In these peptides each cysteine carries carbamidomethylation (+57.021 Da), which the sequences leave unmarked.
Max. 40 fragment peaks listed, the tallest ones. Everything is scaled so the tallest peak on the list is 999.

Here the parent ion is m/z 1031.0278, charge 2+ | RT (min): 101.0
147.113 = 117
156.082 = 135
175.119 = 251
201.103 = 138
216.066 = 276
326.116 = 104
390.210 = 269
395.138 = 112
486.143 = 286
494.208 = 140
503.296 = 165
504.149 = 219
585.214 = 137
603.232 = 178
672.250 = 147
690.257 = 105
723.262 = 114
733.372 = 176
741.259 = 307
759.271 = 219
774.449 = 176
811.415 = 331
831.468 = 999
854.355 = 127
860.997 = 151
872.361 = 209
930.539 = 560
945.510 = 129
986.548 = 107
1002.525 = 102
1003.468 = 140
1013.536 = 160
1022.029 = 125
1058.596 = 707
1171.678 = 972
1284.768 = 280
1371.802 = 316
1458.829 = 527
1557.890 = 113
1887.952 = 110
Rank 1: [Acetyl]-WDCVSSILQVGGTIIGSAR (75%); another sequence or form (25%)
Assigned peaks: y1 at 175.119, a1 at 201.103, b2-H2O at 326.116, y4 at 390.210, b3-H2O at 486.143, y5 at 503.296, b3 at 504.149, b4-H2O at 585.214, b4 at 603.232, b5-H2O at 672.250, b5 at 690.257, b6-H2O at 759.271, y8 at 774.449, y9 at 831.468, b7-H2O at 872.361, y10 at 930.539, b8 at 1003.468, prec-H2O²⁺ at 1022.029, y11 at 1058.596, y12 at 1171.678, y13 at 1284.768, y14 at 1371.802, y15 at 1458.829, y16 at 1557.890

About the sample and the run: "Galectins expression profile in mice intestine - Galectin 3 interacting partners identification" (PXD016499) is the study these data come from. Biological source: Mus musculus. Recorded for this sample: strain: C57BL/6; material: jejunum enterocytes. Digest: trypsin. Fragmented by HCD.